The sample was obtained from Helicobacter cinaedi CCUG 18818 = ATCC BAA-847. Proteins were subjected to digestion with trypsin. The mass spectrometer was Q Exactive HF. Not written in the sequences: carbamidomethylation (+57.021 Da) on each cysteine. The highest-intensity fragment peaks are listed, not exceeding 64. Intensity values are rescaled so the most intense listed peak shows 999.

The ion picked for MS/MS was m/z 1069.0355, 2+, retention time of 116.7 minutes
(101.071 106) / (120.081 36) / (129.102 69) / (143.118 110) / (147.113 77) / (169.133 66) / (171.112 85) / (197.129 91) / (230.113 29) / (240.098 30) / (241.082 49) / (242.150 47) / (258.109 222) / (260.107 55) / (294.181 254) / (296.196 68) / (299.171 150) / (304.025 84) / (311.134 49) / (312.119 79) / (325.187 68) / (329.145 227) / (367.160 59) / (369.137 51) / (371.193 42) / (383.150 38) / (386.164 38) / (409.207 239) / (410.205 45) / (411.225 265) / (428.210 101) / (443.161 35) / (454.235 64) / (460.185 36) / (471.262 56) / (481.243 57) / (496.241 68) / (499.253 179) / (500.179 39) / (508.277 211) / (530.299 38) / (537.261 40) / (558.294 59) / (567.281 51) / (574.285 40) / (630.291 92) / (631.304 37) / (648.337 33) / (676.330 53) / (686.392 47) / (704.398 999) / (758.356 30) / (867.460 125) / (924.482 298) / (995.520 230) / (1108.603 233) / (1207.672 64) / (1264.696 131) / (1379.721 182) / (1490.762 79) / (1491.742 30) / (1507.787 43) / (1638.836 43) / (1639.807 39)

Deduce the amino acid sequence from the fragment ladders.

For the precursor at m/z 1069.0355 in charge state 2+, the neutral mass is 2136.056 Da.

y series read C-terminus first; origin at water plus a proton (19.018):
y1 147.113: +128.095 = K
y2 294.181: +147.068 = F
y3 409.207: +115.026 = D
y4 508.277: +99.070 = V
y6 704.398: +196.121 = possibly P + V (order not shown)
y7 867.460: +163.062 = Y
y8 924.482: +57.022 = G
y9 995.520: +71.038 = A
y10 1108.603: +113.083 = L/I
y11 1207.672: +99.069 = V
y12 1264.696: +57.024 = G
y13 1379.721: +115.025 = possibly D
y14 1507.787: +128.066 = Q
Intact peptide (MH+) less the final y ion: 629.28 = a gap (residues unknown)

With a proton (1.007) as the starting point, the b ladder from the N-terminus reads:
b2 171.112: +170.105 = possibly A + V, or G + L/I (order not shown)
b3 299.171: +128.059 = Q
b4 428.210: +129.039 = E
b5 499.253: +71.043 = A
b6 630.291: +131.038 = M
b7 758.356: +128.065 = Q

That gives (170.105 Da)QEAMQ(115.025 Da)GVLAGY(196.121 Da)VDFK; these steps do not settle the rest. L stands for leucine or isoleucine, which have the same mass.

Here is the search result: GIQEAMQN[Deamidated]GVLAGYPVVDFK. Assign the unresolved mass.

GI weighs 170.106, for the gap of 170.105.
N[Deamidated] weighs 115.027, for the gap of 115.025.
PV weighs 196.121, for the gap of 196.121.
Its calculated mass is 2136.056 Da, and the precursor gives 2136.056.

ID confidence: 0.99
Fragment annotation: {"101.071": "Q immonium", "120.081": "F immonium", "129.102": "y1-H2O", "143.118": "a2", "147.113": "y1", "169.133": "int PV-CO", "171.112": "b2", "197.129": "int PV", "230.113": "int QE-CO", "240.098": "int QE-H2O", "242.150": "int IQ", "258.109": "int QE", "260.107": "int MQ", "294.181": "y2", "296.196": "int PVV", "299.171": "b3", "311.134": "int QEA-H2O", "329.145": "int QEA", "371.193": "int IQE", "409.207": "y3", "410.205": "b4-H2O", "411.225": "int PVVD", "428.210": "b4", "460.185": "int QEAM", "481.243": "b5-H2O", "499.253": "b5", "508.277": "y4", "558.294": "int PVVDF", "630.291": "b6", "686.392": "y6-H2O", "704.398": "y6", "758.356": "b7", "867.460": "y7", "924.482": "y8", "995.520": "y9", "1108.603": "y10", "1207.672": "y11", "1264.696": "y12", "1379.721": "y13", "1490.762": "y14-NH3", "1507.787": "y14"}